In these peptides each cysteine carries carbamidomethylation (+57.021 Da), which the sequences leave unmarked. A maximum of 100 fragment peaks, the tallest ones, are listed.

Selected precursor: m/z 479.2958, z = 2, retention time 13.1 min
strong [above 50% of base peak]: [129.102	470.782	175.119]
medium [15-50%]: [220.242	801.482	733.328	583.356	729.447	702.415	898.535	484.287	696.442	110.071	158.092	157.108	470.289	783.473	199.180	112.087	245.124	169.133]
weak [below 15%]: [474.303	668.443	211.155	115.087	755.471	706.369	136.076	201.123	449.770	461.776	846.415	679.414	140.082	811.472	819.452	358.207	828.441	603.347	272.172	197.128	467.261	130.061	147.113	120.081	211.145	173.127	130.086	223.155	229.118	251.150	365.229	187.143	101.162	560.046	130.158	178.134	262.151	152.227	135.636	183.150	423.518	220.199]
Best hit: RVVQ[+0.9840]VLSR (very high, 99%)
Modifications: deamidation on Q4
Formula: C41H76N14O12
Theoretical neutral mass: 956.5767 Da
Error: +0.3 ppm
Intensity explained: 49%
Precursor neutral mass: 956.577 Da
Order not shown by the fragments: none
What each peak is: 175.119 is y1 | 262.151 is y2 | 474.303 is y4 | 603.347 is y5 | 702.415 is y6 | 801.482 is y7 | 484.287 is b4 | 583.356 is b5 | 696.442 is b6 | 783.473 is b7 | 157.108 is y1-H2O | 158.092 is y1-NH3 | 245.124 is y2-NH3 | 358.207 is y3-NH3 | 467.261 is b4-NH3 | 679.414 is b6-NH3 | 668.443 is a6 | 470.289 is precursor-H2O^2+ | 470.782 is precursor-NH3^2+ | 173.127 is internal LS-CO | 201.123 is internal LS | 229.118 is internal VQ[+0.9840] | 112.087 is imm. R-NH3

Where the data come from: Recorded for this sample: organism: Homo sapiens; material: ancient dental calculus; protein fraction: insoluble (GuHCl). Proteins were digested with trypsin.